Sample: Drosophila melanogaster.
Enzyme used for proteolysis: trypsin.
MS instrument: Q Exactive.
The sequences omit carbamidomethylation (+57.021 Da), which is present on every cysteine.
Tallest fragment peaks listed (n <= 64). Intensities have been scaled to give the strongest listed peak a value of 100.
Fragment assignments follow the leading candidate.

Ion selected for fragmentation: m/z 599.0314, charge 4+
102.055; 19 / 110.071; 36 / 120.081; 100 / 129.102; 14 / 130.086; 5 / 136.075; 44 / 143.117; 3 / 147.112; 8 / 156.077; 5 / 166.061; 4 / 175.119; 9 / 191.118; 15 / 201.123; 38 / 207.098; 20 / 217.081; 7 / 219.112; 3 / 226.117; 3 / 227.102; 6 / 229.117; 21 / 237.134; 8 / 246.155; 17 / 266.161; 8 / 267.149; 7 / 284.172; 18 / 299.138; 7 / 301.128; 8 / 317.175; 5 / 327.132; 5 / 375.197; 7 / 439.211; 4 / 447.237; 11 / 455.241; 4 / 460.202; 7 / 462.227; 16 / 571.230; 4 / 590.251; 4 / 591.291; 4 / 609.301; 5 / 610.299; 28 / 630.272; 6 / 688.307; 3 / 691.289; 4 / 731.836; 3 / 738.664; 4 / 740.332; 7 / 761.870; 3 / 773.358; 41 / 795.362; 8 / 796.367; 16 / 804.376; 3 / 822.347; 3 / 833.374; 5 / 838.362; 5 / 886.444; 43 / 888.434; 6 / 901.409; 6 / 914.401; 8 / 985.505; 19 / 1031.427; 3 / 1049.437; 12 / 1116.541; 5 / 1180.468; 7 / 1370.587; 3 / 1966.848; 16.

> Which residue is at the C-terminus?
That is lysine (K).

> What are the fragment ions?
147.112	y1
284.172	y2
447.237	y3
610.299	y4
773.358	y5
886.444	y6
985.505	y7
1116.541	y8
229.117	b2
688.307	b6
914.401	b8
129.102	y1-H2O
130.086	y1-NH3
266.161	y2-H2O
267.149	y2-NH3
731.836	y11-NH3²⁺
796.367	y12-NH3²⁺
630.272	b11-H2O²⁺
201.123	a2
217.081	int. TD
227.102	int. PE
299.138	int. YY-CO
301.128	int. YH
327.132	int. YY
460.202	int. TDKD
102.055	immonium E
110.071	immonium H
120.081	immonium F
136.075	immonium Y

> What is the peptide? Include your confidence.
VETDKDPEFSEMVLYYYHK (secure)